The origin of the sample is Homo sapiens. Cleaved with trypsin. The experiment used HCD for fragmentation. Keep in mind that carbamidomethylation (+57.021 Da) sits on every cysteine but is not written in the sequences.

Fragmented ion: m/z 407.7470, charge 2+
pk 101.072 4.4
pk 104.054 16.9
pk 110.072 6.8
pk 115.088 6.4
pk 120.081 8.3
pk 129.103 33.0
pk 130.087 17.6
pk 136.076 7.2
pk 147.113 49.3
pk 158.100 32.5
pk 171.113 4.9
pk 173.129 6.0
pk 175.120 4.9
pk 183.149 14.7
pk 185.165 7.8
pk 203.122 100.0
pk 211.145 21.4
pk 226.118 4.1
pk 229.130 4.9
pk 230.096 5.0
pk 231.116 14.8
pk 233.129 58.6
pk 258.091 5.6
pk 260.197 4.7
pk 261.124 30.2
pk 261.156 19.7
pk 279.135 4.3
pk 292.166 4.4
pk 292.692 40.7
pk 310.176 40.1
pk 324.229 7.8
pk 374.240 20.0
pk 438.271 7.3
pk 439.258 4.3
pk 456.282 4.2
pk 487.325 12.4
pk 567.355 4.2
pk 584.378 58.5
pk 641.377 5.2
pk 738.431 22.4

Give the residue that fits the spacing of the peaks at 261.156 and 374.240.
With a residue mass of 113.084, leucine or isoleucine (L/I) matches the gap of 113.084.

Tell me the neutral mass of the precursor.
Multiplying (m/z − 1.00728) by 2 gives a neutral mass of 813.479 Da.

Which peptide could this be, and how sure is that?
MVPLLNK (prob. 0.99)

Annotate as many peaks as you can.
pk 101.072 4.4 n/a
pk 104.054 16.9 Imm-M
pk 110.072 6.8 n/a
pk 115.088 6.4 n/a
pk 120.081 8.3 n/a
pk 129.103 33.0 y1-H2O
pk 130.087 17.6 y1-NH3
pk 136.076 7.2 n/a
pk 147.113 49.3 y1
pk 158.100 32.5 n/a
pk 171.113 4.9 n/a
pk 173.129 6.0 n/a
pk 175.120 4.9 n/a
pk 183.149 14.7 int(PL-CO)
pk 185.165 7.8 n/a
pk 203.122 100.0 a2
pk 211.145 21.4 int(PL)
pk 226.118 4.1 n/a
pk 229.130 4.9 n/a
pk 230.096 5.0 n/a
pk 231.116 14.8 b2
pk 233.129 58.6 n/a
pk 258.091 5.6 n/a
pk 260.197 4.7 n/a
pk 261.124 30.2 n/a
pk 261.156 19.7 y2
pk 279.135 4.3 n/a
pk 292.166 4.4 n/a
pk 292.692 40.7 y5++
pk 310.176 40.1 n/a
pk 324.229 7.8 int(PLL)
pk 374.240 20.0 y3
pk 438.271 7.3 int(PLLN)
pk 439.258 4.3 n/a
pk 456.282 4.2 n/a
pk 487.325 12.4 y4
pk 567.355 4.2 y5-NH3
pk 584.378 58.5 y5
pk 641.377 5.2 n/a
pk 738.431 22.4 n/a

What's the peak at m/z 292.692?
The signal at m/z 292.692 is annotated y5++: the last 5 residues (PLLNK), charge 2+.

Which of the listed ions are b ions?
b2.

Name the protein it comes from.
Junction plakoglobin (JUP, P14923), residues 273 to 279.